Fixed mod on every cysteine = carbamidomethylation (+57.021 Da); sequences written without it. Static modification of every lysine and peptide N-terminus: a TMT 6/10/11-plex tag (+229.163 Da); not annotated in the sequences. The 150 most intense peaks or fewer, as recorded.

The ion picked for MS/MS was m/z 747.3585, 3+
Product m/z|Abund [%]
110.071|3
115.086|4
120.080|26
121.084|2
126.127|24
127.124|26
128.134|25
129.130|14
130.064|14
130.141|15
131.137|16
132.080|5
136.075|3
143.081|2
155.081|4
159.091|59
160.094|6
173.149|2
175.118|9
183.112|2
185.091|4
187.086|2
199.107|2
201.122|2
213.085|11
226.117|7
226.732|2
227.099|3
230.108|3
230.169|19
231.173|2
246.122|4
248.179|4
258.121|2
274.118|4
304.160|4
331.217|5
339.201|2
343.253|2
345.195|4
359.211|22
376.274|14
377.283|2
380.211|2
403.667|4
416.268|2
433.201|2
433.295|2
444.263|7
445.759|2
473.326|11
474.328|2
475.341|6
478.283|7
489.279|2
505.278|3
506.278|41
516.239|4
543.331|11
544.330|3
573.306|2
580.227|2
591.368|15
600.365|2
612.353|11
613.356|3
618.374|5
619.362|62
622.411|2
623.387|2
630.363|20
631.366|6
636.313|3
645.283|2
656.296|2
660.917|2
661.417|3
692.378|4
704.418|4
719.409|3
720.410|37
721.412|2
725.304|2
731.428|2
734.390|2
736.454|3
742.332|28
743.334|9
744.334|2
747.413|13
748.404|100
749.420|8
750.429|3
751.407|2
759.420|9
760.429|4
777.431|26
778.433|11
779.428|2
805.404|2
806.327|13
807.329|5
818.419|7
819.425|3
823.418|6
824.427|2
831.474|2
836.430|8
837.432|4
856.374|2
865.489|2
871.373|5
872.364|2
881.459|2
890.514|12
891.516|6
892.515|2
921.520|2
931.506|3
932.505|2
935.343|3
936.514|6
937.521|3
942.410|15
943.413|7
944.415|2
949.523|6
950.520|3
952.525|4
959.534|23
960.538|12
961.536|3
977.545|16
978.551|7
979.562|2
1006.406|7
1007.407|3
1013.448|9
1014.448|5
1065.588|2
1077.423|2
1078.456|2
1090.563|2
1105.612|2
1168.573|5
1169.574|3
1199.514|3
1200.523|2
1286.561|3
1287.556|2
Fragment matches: 175.118: y1 +R; 304.160: y2 +E; 433.201: y3 +E; 806.327: y6 +PEM[Oxidation]; 403.667: y6^2+; 1006.406: y8 +AE; 345.195: b1 +D; 444.263: b2 +V; 543.331: b3 +V; 630.363: b4 +S; 777.431: b5 +F; 890.514: b6 +L; 977.545: b7 +S; 516.239: y4-CH4SO; 645.283: y5-CH4SO; 742.332: y6-CH4SO; 871.373: y7-CH4SO; 942.410: y8-CH4SO; 1013.448: y9-CH4SO; 1199.514: y10-CH4SO; 1286.561: y11-CH4SO; 612.353: b4-H2O; 759.420: b5-H2O; 959.534: b7-H2O; 416.268: a2; 120.080: imm. F; 159.091: imm. W; 230.169: cleaved tag; 126.127: reporter; 127.124: reporter; 128.134: reporter; 129.130: reporter; 130.141: reporter; 131.137: reporter; 121.084: imm. F M+1; 160.094: imm. W M+1; 231.173: cleaved tag M+1; 544.330: b3 M+1; 613.356: b4-H2O M+1; 631.366: b4 M+1; 743.334: y6-CH4SO M+1; 744.334: y6-CH4SO M+2; 760.429: b5-H2O M+1; 778.433: b5 M+1; 779.428: b5 M+2; 807.329: y6 M+1; 872.364: y7-CH4SO M+1; 891.516: b6 M+1; 892.515: b6 M+2; 943.413: y8-CH4SO M+1; 944.415: y8-CH4SO M+2; 960.538: b7-H2O M+1; 961.536: b7-H2O M+2; 978.551: b7 M+1; 979.562: b7 M+2; 1007.407: y8 M+1; 1014.448: y9-CH4SO M+1; 1200.523: y10-CH4SO M+1; 1287.556: y11-CH4SO M+1
Hits:
- DVVSFLSWAAEPEM[Oxidation]EER | confident
Molecular formula: C96[13C]4H151N22[15N]O33S; Calculated mass: 2239.0670 Da; Mass error: -5.9 ppm; Matched intensity: 50%; Backbone bonds with an ion: 12 of 16; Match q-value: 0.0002; Organism: Arabidopsis thaliana; Residues the ladder does not order: W8-A9, A10-E11, P12-M14

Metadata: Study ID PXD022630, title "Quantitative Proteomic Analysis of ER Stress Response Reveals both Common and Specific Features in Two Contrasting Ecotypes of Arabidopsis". Species of origin: Arabidopsis thaliana. Experimental condition: material: whole seedlings. Digest: trypsin. Run on Q Exactive, fragmented with HCD.